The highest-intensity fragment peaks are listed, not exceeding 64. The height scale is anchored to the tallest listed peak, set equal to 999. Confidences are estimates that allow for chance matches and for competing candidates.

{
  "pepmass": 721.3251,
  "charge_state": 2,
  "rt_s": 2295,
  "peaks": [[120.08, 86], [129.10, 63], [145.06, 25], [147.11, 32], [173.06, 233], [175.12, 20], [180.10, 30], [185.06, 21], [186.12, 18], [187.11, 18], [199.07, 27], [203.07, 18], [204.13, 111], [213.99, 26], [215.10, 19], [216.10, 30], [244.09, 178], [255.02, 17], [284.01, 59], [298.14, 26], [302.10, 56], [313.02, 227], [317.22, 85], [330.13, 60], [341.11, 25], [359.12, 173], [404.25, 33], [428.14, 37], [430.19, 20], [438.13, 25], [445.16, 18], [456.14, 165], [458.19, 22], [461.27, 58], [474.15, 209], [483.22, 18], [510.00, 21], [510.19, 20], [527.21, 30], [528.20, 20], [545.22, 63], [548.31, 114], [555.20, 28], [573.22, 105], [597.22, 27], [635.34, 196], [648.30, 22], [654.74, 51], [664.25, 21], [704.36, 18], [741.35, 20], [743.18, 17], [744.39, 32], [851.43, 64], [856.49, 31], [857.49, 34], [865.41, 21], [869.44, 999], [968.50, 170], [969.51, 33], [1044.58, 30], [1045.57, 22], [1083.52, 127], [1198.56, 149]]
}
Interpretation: N[Deamidated]GADDVFSSSGSLGK
Estimated probability: 99%
PTMs: deamidation on N1; Formula: C59H92N16O26; Precursor error: -0.8 ppm; Explained intensity: 78%; Backbone bonds with an ion: 12 of 14
Fragment ions: imm(F) 120.08 | y1-18 129.10 | a2 145.06 | y1 147.11 | b2 173.06 | y2-18 186.12 | y2-17 187.11 | y2 204.13 | int DV 215.10 | a3 216.10 | b3 244.09 | int ADD 302.10 | y3 317.22 | int DDV 330.13 | b4-18 341.11 | b4 359.12 | y4 404.25 | b5-18 456.14 | y5 461.27 | b5 474.15 | a6 545.22 | y6 548.31 | b6-18 555.20 | b6 573.22 | y7 635.34 | y8-18 704.36 | y9-18 851.43 | y9 869.44 | y10 968.50 | y11 1083.52 | y12 1198.56

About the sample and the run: The material is from Homo sapiens. Spectra were acquired by HCD fragmentation.